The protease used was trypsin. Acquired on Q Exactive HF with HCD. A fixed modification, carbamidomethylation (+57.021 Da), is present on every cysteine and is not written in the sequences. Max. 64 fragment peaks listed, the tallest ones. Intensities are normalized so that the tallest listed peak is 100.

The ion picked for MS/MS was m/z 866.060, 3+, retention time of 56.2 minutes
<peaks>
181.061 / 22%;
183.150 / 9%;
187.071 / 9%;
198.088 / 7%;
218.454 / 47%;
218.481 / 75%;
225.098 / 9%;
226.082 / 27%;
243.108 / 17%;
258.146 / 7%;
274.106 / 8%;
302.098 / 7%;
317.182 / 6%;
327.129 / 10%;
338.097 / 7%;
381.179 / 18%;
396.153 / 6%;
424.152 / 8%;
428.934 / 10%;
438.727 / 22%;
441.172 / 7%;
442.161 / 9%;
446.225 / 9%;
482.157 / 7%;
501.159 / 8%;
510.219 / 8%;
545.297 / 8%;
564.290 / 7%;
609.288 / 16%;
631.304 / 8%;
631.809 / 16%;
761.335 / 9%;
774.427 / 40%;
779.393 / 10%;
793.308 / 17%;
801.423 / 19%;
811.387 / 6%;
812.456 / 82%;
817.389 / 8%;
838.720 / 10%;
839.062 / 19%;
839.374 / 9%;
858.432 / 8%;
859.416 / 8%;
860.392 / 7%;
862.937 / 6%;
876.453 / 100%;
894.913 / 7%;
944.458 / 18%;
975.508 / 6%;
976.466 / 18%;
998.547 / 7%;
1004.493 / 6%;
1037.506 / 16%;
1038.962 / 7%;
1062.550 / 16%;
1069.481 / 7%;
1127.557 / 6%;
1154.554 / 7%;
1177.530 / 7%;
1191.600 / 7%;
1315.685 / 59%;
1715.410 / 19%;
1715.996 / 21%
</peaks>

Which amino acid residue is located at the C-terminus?
The residue is lysine (K).

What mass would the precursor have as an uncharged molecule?
2595.158 Da, found by subtracting 1.00728 from the m/z and multiplying the difference by 3.

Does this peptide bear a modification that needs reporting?
Yes, specifically oxidation on M9 and oxidation on M22.

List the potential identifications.
QNTDGEYAM(+15.99)LEHESVPGIVESM(+15.99)K
Match confidence: 99%

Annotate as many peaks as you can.
b2-H2O at 225.098 | b2-NH3 at 226.082 | b2 at 243.108 | int DGE at 302.098 | y3-CH4SO at 317.182 | b3-NH3 at 327.129 | y3 at 381.179 | int EHE at 396.153 | y8++ at 438.727 | b4-H2O at 441.172 | b4-NH3 at 442.161 | y4-CH4SO at 446.225 | y4 at 510.219 | y5 at 609.288 | y7 at 779.393 | y8-H2O at 858.432 | y15++ at 859.416 | prec-NH3+++ at 860.392 | y8 at 876.453 | y16++ at 894.913 | y17-CH4SO++ at 944.458 | y9 at 975.508 | y17++ at 976.466 | y10-CH4SO at 998.547 | y10 at 1062.550 | y19++ at 1069.481 | y21++ at 1177.530 | y11 at 1191.600

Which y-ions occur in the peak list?
y3, y4, y5, y7, y8, y9, y10, y11, y15, y16, y17, y19 and y21.

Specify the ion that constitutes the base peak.
m/z 876.453 is due to y8, that is, the last 8 residues (PGIVESMK), charge 1+.

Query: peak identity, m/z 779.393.
Ion: y7. m/z: 779.393. Corresponds to the last 7 residues (GIVESMK), charge 1+.

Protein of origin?
Isocitrate dehydrogenase (NAD(+)) 3 non-catalytic subunit gamma, isoform A (Idh3g, Q8MT18), residues 171 to 193.